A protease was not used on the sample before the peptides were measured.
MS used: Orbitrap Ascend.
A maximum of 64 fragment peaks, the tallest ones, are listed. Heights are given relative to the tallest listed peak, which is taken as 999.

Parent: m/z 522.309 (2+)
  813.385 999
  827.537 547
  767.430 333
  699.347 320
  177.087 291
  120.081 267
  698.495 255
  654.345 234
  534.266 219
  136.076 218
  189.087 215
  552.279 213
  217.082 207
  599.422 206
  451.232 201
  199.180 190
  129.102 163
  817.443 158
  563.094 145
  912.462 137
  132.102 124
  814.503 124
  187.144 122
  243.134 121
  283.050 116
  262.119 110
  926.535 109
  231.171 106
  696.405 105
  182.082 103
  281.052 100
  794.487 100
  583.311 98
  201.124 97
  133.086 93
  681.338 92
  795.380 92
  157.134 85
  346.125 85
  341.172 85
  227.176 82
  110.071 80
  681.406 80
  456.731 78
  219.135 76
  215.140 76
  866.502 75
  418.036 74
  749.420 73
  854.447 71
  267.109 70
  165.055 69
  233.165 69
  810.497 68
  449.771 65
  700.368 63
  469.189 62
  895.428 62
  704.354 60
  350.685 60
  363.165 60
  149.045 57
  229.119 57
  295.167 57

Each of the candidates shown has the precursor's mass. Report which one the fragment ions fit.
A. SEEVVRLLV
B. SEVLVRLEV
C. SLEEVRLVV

Answer A: SEEVVRLLV.

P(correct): 99%
Marked peaks:
y7 827.54
y6 698.50
a2 189.09
b2 217.08
y5 599.42
b8 926.54
y2 231.17
b3 346.13
b6 700.37
b6 2+ 350.69
Likely co-fragmented peptide: HEAITFNVI [z=2] - y1 132.10, b2 267.11, b4 451.23, b5 552.28, b6 699.35, b7 813.39, b8 912.46